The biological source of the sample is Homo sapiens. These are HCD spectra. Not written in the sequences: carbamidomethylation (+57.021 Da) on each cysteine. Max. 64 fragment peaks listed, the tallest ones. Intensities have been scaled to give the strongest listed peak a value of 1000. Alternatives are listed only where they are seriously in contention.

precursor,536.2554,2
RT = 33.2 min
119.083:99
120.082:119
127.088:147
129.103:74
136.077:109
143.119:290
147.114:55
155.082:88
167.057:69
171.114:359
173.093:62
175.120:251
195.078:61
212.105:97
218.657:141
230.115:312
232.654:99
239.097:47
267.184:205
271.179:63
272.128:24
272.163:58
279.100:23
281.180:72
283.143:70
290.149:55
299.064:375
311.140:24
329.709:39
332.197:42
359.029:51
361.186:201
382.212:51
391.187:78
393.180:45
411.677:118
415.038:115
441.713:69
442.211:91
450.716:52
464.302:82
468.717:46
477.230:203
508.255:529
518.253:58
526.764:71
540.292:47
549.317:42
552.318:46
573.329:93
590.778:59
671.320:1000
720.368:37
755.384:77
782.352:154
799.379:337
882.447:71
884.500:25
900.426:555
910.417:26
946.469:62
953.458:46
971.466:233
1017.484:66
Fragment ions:
120.08 imm(F)
136.08 imm(Y)
143.12 a2+
155.08 internal AT-H2O
171.11 b2+
173.09 internal AT
175.12 y1+
212.11 internal TQ-H2O
230.12 internal TQ
272.16 b3+
290.15 y2+
311.14 internal YF
361.19 y3+
382.21 b4-H2O+
391.19 y6-H2O++
393.18 internal TQY
441.71 y7-H2O++
442.21 y7-H2O++ 13C
450.72 y7++
477.23 y8-H2O++
508.26 y4+
526.76 parent-H2O++
671.32 y5+
782.35 y6-NH3+
799.38 y6+
900.43 y7+
953.46 y8-H2O+
971.47 y8+
Leading candidate: VATQYFADR picked at isotope +1 (90%)
Mods: none; Chemical formula: C48H71N13O15; Calculated mass: 1069.5193 Da; Taxon: Homo sapiens; Precursor neutral mass: 1070.496 Da (M+1 peak)